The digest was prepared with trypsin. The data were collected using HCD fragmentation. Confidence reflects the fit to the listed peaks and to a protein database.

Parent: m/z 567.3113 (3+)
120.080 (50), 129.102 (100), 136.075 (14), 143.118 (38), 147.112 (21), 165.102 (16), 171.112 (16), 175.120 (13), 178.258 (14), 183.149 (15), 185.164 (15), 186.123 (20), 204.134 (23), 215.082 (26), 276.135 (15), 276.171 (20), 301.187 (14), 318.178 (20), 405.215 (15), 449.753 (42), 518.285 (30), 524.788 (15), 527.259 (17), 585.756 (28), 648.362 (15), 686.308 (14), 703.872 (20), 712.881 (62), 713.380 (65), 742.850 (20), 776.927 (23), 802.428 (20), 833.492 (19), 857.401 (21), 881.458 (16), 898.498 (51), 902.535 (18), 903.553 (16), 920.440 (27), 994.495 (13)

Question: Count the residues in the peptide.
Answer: Residues: 14.

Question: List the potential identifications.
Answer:
#1 FKELFHPEQLINGK - 0.99

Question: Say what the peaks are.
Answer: immonium F (120.080); y1-H2O (129.102); y1 (147.112); y2-H2O (186.123); y2 (204.134); b2 (276.171); y3 (318.178); b3 (405.215); y8++ (449.753); y9++ (518.285); int. ELFH (527.259); y11++ (648.362); y12-H2O++ (703.872); y12++ (712.881); y12++ isotope (713.380); y13++ (776.927); b6 (802.428); b7-H2O (881.458); y8 (898.498)

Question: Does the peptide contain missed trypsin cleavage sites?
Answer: 1, on the C-terminal side of K2.

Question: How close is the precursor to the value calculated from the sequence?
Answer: The calculated m/z is 567.3104, so the error is +1.6 ppm.

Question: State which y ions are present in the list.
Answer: y1, y2, y3, y8, y9, y11, y12 and y13.

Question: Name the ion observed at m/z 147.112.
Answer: The signal at m/z 147.112 is annotated y1: the last residue (K), charge 1+.